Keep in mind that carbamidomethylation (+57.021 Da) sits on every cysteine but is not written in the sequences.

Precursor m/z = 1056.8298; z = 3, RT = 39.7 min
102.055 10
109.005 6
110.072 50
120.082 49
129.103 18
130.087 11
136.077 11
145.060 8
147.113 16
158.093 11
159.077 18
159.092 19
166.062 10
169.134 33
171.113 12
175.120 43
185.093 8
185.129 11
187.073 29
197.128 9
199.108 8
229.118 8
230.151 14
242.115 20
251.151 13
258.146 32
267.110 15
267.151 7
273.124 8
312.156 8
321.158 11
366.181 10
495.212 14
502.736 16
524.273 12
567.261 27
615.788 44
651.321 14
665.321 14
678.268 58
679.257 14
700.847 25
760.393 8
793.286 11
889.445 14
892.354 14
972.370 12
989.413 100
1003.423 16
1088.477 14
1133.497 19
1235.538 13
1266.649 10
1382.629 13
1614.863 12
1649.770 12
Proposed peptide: SGIEPPSIEVHEDEPVAFFVPVDCGNGDR (strong)
Mods: only the fixed ones; Precursor mass error: +5.4 ppm; Share of listed intensity explained: 59%; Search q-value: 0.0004; Protein's organism: Clonorchis sinensis; Neutral mass: 3167.468 Da; Order not shown by the fragments: S1-G2, E4-E14, P15-A17, C24-D28
Assignments: 102.055 = imm E, 110.072 = imm H, 120.082 = imm F, 145.060 = b2+, 158.093 = y1-NH3+, 169.134 = int(PV-CO), 171.113 = int(GI), 175.120 = y1+, 185.093 = int(PS), 197.128 = int(PV), 229.118 = int(EV), 230.151 = a3+, 258.146 = b3+, 267.110 = int(HE), 273.124 = y2-NH3+, 312.156 = int(PVD), 366.181 = int(AFF), 495.212 = y9++, 524.273 = int(PPSIE), 678.268 = y6+, 793.286 = y7+, 892.354 = y8+, 972.370 = y9-NH3+, 989.413 = y9+, 1003.423 = y18-NH3++, 1088.477 = y10+, 1235.538 = y11+, 1382.629 = y12+, 1649.770 = y15+

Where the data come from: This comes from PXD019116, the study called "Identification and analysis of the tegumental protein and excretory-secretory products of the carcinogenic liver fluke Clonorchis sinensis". Species in the dataset: Rattus norvegicus and Clonorchis sinensis. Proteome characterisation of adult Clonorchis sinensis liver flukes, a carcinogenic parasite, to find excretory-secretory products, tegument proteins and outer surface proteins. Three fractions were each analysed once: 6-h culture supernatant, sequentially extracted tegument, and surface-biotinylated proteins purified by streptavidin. Recorded for this sample: time: adult stage. Proteins were digested with trypsin. The mass spectrometer was LTQ Orbitrap Elite.